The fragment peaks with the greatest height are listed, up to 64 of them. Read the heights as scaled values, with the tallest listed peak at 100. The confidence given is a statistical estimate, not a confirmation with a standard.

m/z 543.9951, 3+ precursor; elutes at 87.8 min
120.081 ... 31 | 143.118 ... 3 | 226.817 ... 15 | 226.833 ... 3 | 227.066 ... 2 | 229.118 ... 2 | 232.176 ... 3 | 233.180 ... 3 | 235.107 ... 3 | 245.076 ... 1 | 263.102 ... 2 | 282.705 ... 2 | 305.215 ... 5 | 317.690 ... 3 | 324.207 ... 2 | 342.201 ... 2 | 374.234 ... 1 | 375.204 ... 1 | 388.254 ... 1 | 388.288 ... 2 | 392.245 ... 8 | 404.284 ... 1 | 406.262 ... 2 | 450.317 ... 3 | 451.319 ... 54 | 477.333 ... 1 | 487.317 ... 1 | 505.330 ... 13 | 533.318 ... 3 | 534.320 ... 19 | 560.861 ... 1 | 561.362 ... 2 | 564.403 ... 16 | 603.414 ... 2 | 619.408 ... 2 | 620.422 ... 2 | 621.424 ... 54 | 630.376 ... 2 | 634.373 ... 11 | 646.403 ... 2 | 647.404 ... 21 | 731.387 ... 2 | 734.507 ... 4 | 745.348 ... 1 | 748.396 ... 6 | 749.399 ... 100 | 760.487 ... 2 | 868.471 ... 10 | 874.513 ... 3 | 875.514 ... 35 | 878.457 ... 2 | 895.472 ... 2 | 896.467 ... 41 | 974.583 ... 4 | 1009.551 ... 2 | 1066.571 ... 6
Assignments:
immonium F	120.081
internal ED-H2O	227.066
internal DF-CO	235.107
internal ED	245.076
internal DF	263.102
y2²⁺	282.705
cleaved tag	305.215
b1	392.245
y1	451.319
a2	477.333
b2-H2O	487.317
b2	505.330
y2	564.403
y3-H2O	603.414
y3	621.424
b3	634.373
b4-H2O	731.387
y4	734.507
b4	749.399
a5	868.471
b5-H2O	878.457
b5	896.467
b6	1009.551
b7	1066.571
Proposed peptide: [+304.2071]-SLEDFLGLK[+304.2071] - 0.99
Mods: a TMTpro tag on the N-terminus and a TMTpro tag on K9; Calculated monoisotopic mass: 1628.9635 Da; Precursor error: +0.0 ppm; Bonds covered: 8 of 8; Residues the ladder does not order: none

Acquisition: enzyme=trypsin. Tandem mass spectra were obtained on Orbitrap Fusion Lumos.